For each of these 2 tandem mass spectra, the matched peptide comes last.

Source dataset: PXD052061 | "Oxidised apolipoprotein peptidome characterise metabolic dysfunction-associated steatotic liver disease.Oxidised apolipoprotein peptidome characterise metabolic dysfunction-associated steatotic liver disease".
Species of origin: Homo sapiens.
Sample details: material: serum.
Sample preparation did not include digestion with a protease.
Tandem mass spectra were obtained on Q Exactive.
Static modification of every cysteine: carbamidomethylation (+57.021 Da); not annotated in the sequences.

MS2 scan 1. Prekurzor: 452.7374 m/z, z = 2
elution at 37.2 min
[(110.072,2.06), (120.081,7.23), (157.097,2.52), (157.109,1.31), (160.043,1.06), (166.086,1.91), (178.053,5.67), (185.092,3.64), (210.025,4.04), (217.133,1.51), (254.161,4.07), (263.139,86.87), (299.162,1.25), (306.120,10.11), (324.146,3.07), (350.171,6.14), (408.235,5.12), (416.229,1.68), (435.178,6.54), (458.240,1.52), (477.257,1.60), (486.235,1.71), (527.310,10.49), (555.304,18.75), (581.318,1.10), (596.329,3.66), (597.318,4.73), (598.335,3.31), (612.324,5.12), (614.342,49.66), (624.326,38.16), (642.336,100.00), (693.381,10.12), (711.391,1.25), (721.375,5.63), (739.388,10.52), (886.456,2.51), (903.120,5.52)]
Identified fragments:
mz,ion
166.09,y(1) +F
263.14,y(2) +P
350.17,y(3) +S
254.16,b(2) +RP
408.24,b(4) +PG
555.30,b(5) +F
642.34,b(6) +S
739.39,b(7) +P
624.33,b(6)-H2O
721.38,b(7)-H2O
527.31,a(5)
614.34,a(6)
711.39,a(7)
157.10,int(SP-CO)
185.09,int(SP)
486.24,int(PPGFS)
120.08,imm(F)
Peptide candidates:
1) RPPGFSPF, probability 90%

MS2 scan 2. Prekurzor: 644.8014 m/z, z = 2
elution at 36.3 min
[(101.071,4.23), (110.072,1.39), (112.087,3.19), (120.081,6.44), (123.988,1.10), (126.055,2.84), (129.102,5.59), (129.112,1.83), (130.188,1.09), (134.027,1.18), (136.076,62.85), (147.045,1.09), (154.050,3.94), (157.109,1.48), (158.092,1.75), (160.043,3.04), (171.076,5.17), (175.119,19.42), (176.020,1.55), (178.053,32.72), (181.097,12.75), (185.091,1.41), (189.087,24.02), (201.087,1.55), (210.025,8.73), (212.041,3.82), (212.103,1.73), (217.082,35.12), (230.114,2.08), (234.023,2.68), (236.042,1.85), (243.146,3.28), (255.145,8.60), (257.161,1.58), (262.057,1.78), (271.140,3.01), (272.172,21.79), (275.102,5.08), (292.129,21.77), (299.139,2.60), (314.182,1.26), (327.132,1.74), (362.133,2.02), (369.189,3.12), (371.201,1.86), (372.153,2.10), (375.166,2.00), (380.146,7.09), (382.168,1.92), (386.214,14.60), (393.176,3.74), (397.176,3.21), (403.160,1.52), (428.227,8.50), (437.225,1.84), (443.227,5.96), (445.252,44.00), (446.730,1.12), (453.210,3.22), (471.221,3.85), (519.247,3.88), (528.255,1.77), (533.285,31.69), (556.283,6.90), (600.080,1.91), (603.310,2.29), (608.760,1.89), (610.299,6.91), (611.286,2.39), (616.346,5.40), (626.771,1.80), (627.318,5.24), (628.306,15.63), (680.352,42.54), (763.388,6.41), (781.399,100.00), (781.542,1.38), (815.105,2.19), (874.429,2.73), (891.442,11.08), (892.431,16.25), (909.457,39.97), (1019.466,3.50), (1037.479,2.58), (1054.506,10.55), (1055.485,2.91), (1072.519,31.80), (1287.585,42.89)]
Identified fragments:
mz,ion
175.12,y(1) +R
272.17,y(2) +P
386.21,y(3) +N
533.29,y(4) +F
680.35,y(5) +F
781.40,y(6) +T
909.46,y(7) +Q
1072.52,y(8) +Y
217.08,b(2) +SE
380.15,b(3) +Y
157.11,y(1)-H2O
158.09,y(1)-NH3
255.15,y(2)-NH3
369.19,y(3)-NH3
763.39,y(6)-H2O
891.44,y(7)-H2O
892.43,y(7)-NH3
1054.51,y(8)-H2O
1055.49,y(8)-NH3
528.26,y(8)-NH3++
362.13,b(3)-H2O
189.09,a(2)
212.10,int(NP)
230.11,int(QT)
292.13,int(YQ)
375.17,int(YQT-H2O)
393.18,int(YQT)
101.07,imm(Q)
112.09,imm(R-NH3)
120.08,imm(F)
129.11,imm(R)
136.08,imm(Y)
Peptide candidates:
1) SEYQTFFNPR, probability 99%